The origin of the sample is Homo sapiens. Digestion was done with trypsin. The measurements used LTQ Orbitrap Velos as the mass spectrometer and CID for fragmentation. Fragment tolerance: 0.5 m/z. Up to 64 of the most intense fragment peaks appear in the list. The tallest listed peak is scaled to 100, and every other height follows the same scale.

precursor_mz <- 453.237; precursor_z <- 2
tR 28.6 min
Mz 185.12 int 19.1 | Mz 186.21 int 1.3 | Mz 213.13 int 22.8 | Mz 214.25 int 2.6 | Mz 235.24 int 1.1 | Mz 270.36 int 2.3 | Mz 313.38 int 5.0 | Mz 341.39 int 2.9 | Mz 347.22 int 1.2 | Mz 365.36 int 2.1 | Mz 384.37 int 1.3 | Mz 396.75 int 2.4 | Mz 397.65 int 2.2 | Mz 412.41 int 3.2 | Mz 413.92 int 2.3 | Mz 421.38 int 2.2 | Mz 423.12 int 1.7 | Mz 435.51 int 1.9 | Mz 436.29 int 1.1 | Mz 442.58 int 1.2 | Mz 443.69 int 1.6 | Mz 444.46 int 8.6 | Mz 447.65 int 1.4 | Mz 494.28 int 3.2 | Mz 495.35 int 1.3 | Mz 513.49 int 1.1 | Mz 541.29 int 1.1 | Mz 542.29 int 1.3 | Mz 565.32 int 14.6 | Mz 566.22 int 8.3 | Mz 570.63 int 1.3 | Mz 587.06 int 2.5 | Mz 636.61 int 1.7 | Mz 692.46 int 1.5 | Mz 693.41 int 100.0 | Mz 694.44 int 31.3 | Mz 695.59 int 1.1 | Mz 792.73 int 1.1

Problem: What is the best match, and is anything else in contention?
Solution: LVGAAEAM(ox)K [secure, 99%]

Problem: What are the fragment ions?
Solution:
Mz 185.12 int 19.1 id a2 | Mz 186.21 int 1.3 id ? | Mz 213.13 int 22.8 id b2 | Mz 214.25 int 2.6 id ? | Mz 235.24 int 1.1 id ? | Mz 270.36 int 2.3 id b3 | Mz 313.38 int 5.0 id a4 | Mz 341.39 int 2.9 id b4 | Mz 347.22 int 1.2 id ? | Mz 365.36 int 2.1 id y3 | Mz 384.37 int 1.3 id ? | Mz 396.75 int 2.4 id y8(2+) | Mz 397.65 int 2.2 id ? | Mz 412.41 int 3.2 id b5 | Mz 413.92 int 2.3 id ? | Mz 421.38 int 2.2 id ? | Mz 423.12 int 1.7 id ? | Mz 435.51 int 1.9 id ? | Mz 436.29 int 1.1 id ? | Mz 442.58 int 1.2 id ? | Mz 443.69 int 1.6 id ? | Mz 444.46 int 8.6 id prec-H2O(2+) | Mz 447.65 int 1.4 id ? | Mz 494.28 int 3.2 id y4 | Mz 495.35 int 1.3 id y4 M+1 | Mz 513.49 int 1.1 id ? | Mz 541.29 int 1.1 id ? | Mz 542.29 int 1.3 id ? | Mz 565.32 int 14.6 id y5 | Mz 566.22 int 8.3 id ? | Mz 570.63 int 1.3 id ? | Mz 587.06 int 2.5 id ? | Mz 636.61 int 1.7 id ? | Mz 692.46 int 1.5 id ? | Mz 693.41 int 100.0 id y7 | Mz 694.44 int 31.3 id y7 M+1 | Mz 695.59 int 1.1 id ? | Mz 792.73 int 1.1 id ?

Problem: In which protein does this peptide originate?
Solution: RNA exonuclease 5 (REXO5, Q96IC2), residues 25 to 33.

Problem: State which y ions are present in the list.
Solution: y3, y4, y5, y7 and y8.

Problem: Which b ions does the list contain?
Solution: b2, b3, b4 and b5.